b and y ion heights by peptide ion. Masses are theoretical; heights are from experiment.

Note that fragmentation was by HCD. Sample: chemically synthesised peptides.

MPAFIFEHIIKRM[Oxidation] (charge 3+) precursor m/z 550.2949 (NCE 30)
<peaks>
759.42, 100 y12++
710.89, 84 y11++
675.37, 59 y10++
601.84, 29 y9++
545.30, 26 y8++
563.33, 23 y4
407.24, 13 y6++
229.10, 11 b2
300.14, 11 b3
813.48, 9 y6
450.25, 8 y3
1089.59, 8 y8
322.15, 7 y2
487.23, 7 b8++
471.76, 6 y7++
942.52, 4 y7
338.71, 3 y5++
447.21, 2 b4
560.29, 2 b5
</peaks>

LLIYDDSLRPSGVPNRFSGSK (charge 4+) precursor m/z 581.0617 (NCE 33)
<peaks>
909.96, 100 y17++
991.49, 96 y18++
661.33, 87 y18+++
227.18, 71 b2
699.02, 41 y19+++
852.44, 38 y16++
794.93, 29 y15++
892.46, 28 y8
446.74, 27 y8++
606.97, 25 y17+++
568.63, 16 y16+++
147.11, 8 y1
530.29, 8 y15+++
616.82, 6 y12++
751.42, 5 y14++
340.26, 4 b3
1232.64, 4 y12
234.14, 3 y2
694.87, 3 y13++
378.20, 2 y4
525.27, 2 y5
736.72, 2 y20+++
1048.03, 2 y19++
291.17, 1 y3
</peaks>

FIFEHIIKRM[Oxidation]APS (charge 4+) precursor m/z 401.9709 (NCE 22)
<peaks>
448.91, 100 y11+++
486.60, 46 y12+++
534.80, 16 y9++
672.86, 16 y11++
599.32, 15 y10++
261.16, 10 b2
466.27, 6 y8++
356.87, 5 y9+++
203.10, 4 y2
399.89, 3 y10+++
409.73, 3 y7++
106.05, 1 y1
468.26, 1 b11+++
</peaks>

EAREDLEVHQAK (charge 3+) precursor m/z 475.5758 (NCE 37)
<peaks>
601.26, 100 b5
483.27, 43 y4
843.38, 42 b7
714.34, 31 b6
242.14, 28 y4++
346.21, 20 y3
582.34, 18 y5
942.45, 14 b8
147.11, 13 y1
291.67, 10 y5++
218.15, 7 y2
540.26, 7 b9++
711.38, 7 y6
357.19, 6 b3
486.23, 4 b4
604.29, 3 b10++
201.09, 2 b2
301.13, 2 b5++
648.34, 2 y11++
1079.51, 2 b9
356.19, 1 y6++
412.73, 1 y7++
639.81, 1 b11++
</peaks>

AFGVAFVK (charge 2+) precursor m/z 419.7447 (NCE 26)
<peaks>
620.38, 100 y6
219.11, 16 b2
464.29, 14 y4
375.20, 12 b4
384.23, 8 y7++
767.45, 8 y7
246.18, 7 y2
393.25, 6 y3
563.36, 6 y5
276.13, 5 b3
147.11, 4 y1
</peaks>

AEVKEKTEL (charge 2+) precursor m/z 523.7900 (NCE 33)
<peaks>
201.09, 100 b2
747.42, 75 y6
423.75, 47 y7++
846.49, 46 y7
619.33, 44 y5
374.22, 18 y6++
458.24, 18 b8++
490.29, 17 y4
132.10, 14 y1
557.29, 13 b5
786.44, 11 b7
300.16, 9 b3
685.39, 9 b6
261.14, 6 y2
915.48, 6 b8
362.19, 5 y3
488.27, 5 y8++
393.72, 4 b7++
975.54, 4 y8
</peaks>

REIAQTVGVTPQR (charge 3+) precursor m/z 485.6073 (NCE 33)
<peaks>
657.37, 100 y6
699.38, 30 b6
400.23, 23 y3
598.33, 23 b5
501.28, 22 y4
470.27, 21 b4
600.35, 10 y5
855.47, 10 b8
399.24, 9 b3
756.44, 9 y7
175.12, 7 y1
200.62, 5 y3++
299.67, 5 b5++
350.19, 5 b6++
857.48, 5 y8
251.14, 4 y4++
798.45, 4 b7
235.64, 2 b4++
286.15, 2 b2
303.18, 1 y2
</peaks>

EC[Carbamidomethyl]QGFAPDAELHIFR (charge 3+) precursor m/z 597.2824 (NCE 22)
<peaks>
584.81, 100 y10++
549.29, 94 y9++
686.85, 68 y12++
658.34, 24 y11++
750.88, 23 y13++
290.08, 10 b2
1097.57, 8 y9
685.41, 7 y5
572.33, 3 y4
418.14, 2 b3
443.25, 2 y7++
</peaks>

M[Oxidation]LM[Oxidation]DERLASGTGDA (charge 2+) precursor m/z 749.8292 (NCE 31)
<peaks>
847.43, 100 y9
1091.50, 83 y11
261.13, 64 b2
1238.53, 46 y12
976.47, 37 y10
652.23, 36 b5
408.16, 33 b3
523.19, 27 b4
676.31, 6 y13++
619.77, 5 y12++
1351.62, 4 y13
</peaks>